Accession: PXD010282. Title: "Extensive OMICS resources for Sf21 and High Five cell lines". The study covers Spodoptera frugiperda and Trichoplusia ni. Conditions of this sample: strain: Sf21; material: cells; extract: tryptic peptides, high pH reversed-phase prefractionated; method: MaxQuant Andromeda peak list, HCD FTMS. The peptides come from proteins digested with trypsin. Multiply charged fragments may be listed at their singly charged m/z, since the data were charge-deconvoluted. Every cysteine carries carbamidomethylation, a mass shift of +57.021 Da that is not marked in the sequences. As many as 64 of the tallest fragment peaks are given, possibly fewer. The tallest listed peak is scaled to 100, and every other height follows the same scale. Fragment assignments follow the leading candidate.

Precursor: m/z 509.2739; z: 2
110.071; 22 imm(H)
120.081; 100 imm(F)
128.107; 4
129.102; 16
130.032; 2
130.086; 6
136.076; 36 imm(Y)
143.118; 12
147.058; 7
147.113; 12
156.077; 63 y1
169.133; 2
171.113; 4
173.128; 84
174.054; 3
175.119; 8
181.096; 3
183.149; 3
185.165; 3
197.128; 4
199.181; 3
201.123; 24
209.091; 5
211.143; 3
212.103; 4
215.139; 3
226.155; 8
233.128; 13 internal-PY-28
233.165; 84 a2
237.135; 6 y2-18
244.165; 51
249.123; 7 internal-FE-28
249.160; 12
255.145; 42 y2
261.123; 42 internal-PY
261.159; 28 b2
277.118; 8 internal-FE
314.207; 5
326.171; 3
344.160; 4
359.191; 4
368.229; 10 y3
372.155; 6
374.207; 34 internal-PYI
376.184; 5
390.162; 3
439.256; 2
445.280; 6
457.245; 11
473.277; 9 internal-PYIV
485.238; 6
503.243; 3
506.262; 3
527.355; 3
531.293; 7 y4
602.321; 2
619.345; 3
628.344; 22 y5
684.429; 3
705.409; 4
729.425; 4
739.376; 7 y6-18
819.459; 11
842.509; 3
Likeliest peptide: LFEPYIVH (99%)
Mods: none | Formula: C51H72N10O12 | Intensity explained: 59% | Backbone bonds with an ion: 6 of 7 | Neutral mass: 1016.533 Da | Termini: one end was not made by the enzyme | Order taken from the database: L1-F2